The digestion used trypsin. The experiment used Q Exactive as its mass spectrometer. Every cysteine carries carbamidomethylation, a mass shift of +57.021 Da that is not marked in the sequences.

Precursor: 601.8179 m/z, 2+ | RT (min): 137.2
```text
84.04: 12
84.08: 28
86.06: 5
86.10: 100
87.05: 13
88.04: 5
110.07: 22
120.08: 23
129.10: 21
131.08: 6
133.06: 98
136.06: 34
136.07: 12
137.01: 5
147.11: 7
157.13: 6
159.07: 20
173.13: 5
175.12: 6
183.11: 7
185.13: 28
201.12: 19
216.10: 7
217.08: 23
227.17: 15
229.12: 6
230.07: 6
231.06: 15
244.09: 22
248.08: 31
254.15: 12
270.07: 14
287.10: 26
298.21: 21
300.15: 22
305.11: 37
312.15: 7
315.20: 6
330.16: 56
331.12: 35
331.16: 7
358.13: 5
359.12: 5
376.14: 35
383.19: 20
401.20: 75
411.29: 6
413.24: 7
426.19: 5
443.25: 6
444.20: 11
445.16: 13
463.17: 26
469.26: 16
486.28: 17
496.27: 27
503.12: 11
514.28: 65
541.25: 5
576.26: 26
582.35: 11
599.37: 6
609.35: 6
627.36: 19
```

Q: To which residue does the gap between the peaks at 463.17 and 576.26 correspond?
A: Gap 113.09: leucine or isoleucine (L/I), residue mass 113.08.

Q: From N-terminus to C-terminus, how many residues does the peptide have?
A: Residues: 12.

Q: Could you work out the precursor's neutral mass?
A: 1201.621 Da, i.e. (m/z − 1.00728) × 2.

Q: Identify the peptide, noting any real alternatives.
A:
- TDLALILSAGDN (0.99)

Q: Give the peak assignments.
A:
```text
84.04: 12 unassigned
84.08: 28 unassigned
86.06: 5 unassigned
86.10: 100 immonium L/I
87.05: 13 immonium N
88.04: 5 immonium D
110.07: 22 unassigned
120.08: 23 unassigned
129.10: 21 unassigned
131.08: 6 internal-SA-CO
133.06: 98 y1
136.06: 34 unassigned
136.07: 12 unassigned
137.01: 5 unassigned
147.11: 7 unassigned
157.13: 6 internal-LA-CO
159.07: 20 internal-SA
173.13: 5 internal-LS-CO
175.12: 6 unassigned
183.11: 7 internal-LS-H2O
185.13: 28 internal-LA
201.12: 19 internal-LS
216.10: 7 internal-SAG
217.08: 23 b2
227.17: 15 internal-LI
229.12: 6 internal-DL
230.07: 6 y2-H2O
231.06: 15 y2-NH3
244.09: 22 internal-AGD
248.08: 31 y2
254.15: 12 unassigned
270.07: 14 unassigned
287.10: 26 y3-H2O
298.21: 21 internal-LAL
300.15: 22 internal-DLA
305.11: 37 y3
312.15: 7 b3-H2O
315.20: 6 unassigned
330.16: 56 b3
331.12: 35 internal-SAGD
331.16: 7 unassigned
358.13: 5 y4-H2O
359.12: 5 y4-NH3
376.14: 35 y4
383.19: 20 b4-H2O
401.20: 75 b4
411.29: 6 internal-LALI
413.24: 7 internal-DLAL
426.19: 5 unassigned
443.25: 6 unassigned
444.20: 11 unassigned
445.16: 13 y5-H2O
463.17: 26 y5
469.26: 16 unassigned
486.28: 17 a5
496.27: 27 b5-H2O
503.12: 11 unassigned
514.28: 65 b5
541.25: 5 unassigned
576.26: 26 y6
582.35: 11 unassigned
599.37: 6 a6
609.35: 6 b6-H2O
627.36: 19 b6
```